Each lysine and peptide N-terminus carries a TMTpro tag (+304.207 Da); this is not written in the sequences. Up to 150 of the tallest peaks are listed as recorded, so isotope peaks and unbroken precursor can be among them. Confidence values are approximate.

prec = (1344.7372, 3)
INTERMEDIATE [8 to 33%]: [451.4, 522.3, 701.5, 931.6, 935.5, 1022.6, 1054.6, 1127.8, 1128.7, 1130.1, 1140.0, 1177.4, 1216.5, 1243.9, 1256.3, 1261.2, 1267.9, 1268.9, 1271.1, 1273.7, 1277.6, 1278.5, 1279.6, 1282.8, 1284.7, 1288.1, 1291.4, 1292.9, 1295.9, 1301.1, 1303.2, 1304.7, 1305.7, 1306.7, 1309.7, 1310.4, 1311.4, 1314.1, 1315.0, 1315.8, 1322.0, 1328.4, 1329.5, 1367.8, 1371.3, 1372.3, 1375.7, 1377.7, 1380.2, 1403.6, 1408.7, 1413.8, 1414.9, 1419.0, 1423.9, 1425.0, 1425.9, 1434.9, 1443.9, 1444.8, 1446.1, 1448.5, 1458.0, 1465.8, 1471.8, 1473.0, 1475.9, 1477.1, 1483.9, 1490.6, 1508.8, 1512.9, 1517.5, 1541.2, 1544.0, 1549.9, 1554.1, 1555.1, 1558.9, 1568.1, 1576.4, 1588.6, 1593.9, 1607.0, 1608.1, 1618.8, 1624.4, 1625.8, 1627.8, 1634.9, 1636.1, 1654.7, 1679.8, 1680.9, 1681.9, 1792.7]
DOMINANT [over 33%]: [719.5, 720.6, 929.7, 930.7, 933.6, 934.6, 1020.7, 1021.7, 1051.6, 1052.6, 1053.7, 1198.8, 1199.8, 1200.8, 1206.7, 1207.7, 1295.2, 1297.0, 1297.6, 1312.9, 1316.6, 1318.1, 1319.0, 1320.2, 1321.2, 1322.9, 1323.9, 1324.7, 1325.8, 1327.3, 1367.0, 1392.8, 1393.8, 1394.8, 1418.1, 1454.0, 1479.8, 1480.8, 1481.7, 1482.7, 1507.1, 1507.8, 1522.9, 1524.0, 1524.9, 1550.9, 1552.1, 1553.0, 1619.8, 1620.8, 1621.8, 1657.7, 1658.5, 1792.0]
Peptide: ITTVPLPTAPN(deam)IPIIDYEVSISGEWSPWQAK
Posterior probability: 0.30
Alternative assignments: ITTVPLPTAPNIPIIDYEVSISGEWSPWQAK at M+1 [0.20]; ITTVPLPTAPNIPIIDYEVSISGEWSPWQ(deam)AK [0.15]
Measured neutral mass: 4031.190 Da
Explained peaks under the best match: y6 = 1020.7 | y5 = 933.6 | b4 = 719.5 | b12 = 1524.0 | b9 = 1198.8 | y6 M+1 = 1021.7 | b9 M+1 = 1199.8 | y22++ = 1418.1 | y10 M+1 = 1480.8 | y10 = 1479.8 | b6 = 929.7 | y5 M+1 = 934.6 | y27++ = 1657.7 | y7 = 1206.7 | y9 M+1 = 1393.8 | y9 = 1392.8 | b25++ = 1507.1 | b6 M+1 = 930.7 | b12 M+1 = 1524.9 | y7 M+1 = 1207.7 | b4 M+1 = 720.6 | b24++ = 1413.8 | y12 M+1 = 1680.9 | y1 = 451.4 | b4-H2O = 701.5 | y12 = 1679.8 | b8 = 1127.8 | y2 = 522.3 | b19++ = 1177.4

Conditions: Species: Homo sapiens. The peptides come from proteins digested with trypsin. Precursors were fragmented using CID; instrument: Orbitrap Fusion Lumos. Low-resolution MS/MS; allow 0.5 m/z on fragment masses.